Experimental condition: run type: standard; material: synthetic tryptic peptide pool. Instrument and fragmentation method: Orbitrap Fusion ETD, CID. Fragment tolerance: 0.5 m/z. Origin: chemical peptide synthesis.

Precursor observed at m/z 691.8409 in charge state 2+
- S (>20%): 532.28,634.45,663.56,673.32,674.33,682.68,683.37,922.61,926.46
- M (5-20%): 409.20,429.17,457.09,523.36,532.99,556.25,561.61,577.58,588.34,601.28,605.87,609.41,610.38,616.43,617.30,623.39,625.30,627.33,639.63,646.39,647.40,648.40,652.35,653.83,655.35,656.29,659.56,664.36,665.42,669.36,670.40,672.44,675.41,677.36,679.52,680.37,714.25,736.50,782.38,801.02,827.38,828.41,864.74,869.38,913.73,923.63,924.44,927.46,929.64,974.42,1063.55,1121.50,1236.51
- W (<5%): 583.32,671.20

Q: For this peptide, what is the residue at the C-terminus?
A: Lysine, K.

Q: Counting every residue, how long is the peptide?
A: Residue count: 12.

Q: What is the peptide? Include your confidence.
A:
  DGFHGSIIFFDK: 99%

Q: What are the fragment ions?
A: 409.20 (y3); 429.17 (a4); 457.09 (b4); 532.28 (y9²⁺); 556.25 (y4); 583.32 (b6-H2O); 601.28 (b6); 605.87 (y10²⁺); 625.30 (y11-H2O²⁺); 634.45 (y11²⁺); 652.35 (y5-NH3); 669.36 (y5); 682.68 (prec-H2O²⁺); 714.25 (b7); 782.38 (y6); 827.38 (b8); 828.41 (b8 13C); 869.38 (y7); 926.46 (y8); 927.46 (y8 13C); 974.42 (b9); 1063.55 (y9); 1121.50 (b10); 1236.51 (b11)

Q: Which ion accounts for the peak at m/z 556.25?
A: The signal at m/z 556.25 corresponds to y4, namely the last 4 residues (FFDK), charge 1+.